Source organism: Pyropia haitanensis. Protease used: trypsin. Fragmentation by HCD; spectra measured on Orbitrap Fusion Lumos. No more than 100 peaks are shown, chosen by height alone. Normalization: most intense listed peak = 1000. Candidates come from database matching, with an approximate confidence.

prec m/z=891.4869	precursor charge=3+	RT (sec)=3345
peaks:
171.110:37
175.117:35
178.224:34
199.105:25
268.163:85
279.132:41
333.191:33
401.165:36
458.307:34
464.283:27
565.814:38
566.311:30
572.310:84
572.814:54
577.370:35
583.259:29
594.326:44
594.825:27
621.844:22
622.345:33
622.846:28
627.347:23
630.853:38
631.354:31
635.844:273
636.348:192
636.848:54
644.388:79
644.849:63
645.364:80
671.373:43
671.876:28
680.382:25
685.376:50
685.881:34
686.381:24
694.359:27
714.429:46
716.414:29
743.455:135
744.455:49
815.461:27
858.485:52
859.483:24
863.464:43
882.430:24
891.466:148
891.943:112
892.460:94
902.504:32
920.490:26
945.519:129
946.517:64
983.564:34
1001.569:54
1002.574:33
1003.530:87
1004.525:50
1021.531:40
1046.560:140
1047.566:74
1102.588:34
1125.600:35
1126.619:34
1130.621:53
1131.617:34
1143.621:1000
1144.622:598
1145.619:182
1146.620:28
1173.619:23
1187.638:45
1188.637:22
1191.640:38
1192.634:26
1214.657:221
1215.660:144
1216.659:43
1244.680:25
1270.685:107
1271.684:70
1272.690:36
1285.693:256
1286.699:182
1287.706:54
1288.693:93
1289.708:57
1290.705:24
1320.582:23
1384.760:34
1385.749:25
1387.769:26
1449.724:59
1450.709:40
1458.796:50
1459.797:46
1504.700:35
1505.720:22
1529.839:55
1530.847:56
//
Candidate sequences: {"PGLPVLHTSVEGTVAAPTSDVWALVR": "near certain"}
Share of listed intensity explained: 77% | Protein: Lipoxygenase (lox, J7JU42) | Position in protein: 6-31 | Residues the ladder does not order: P1-L3, P4-V5, A23-V25
Fragment matches:
1143.62 → y10
1144.62 → y10 isotope
635.84 → b13-18(2+)
1285.69 → y12
1214.66 → y11
636.35 → b13-18(2+) isotope
1145.62 → y10 2nd isotope
1286.70 → y12 isotope
1215.66 → y11 isotope
1046.56 → y9
743.46 → y6
945.52 → y8
1270.69 → b13-18
1288.69 → b13
268.16 → b3
572.31 → y10(2+)
644.39 → y5
1047.57 → y9 isotope
1271.68 → b13-18 isotope
946.52 → y8 isotope
644.85 → b13(2+)
1530.85 → b16 isotope
1529.84 → b16
1287.71 → y12 2nd isotope
636.85 → b13-18(2+) 2nd isotope
1001.57 → b10
572.81 → y10(2+) isotope
1130.62 → b11
858.49 → y7
685.38 → b14-18(2+)
1458.80 → b15
744.46 → y6 isotope
714.43 → b7
1459.80 → b15 isotope
1187.64 → b12
594.33 → b12(2+)
1216.66 → y11 2nd isotope
565.81 → b11(2+)
1272.69 → b13-18 2nd isotope
401.17 → int(PTSD)
175.12 → y1
1125.60 → y10-18
577.37 → b6
983.56 → b10-18
458.31 → y4
1384.76 → y13
1131.62 → b11 isotope
685.88 → b14-18(2+) isotope
1002.57 → b10 isotope
902.50 → b9
566.31 → b11(2+) isotope
1146.62 → y10 3rd isotope
464.28 → b5
815.46 → b8
594.83 → b12(2+) isotope
1387.77 → b14
920.49 → y18-18(2+)
859.48 → y7 isotope
686.38 → b14-18(2+) 2nd isotope
1188.64 → b12 isotope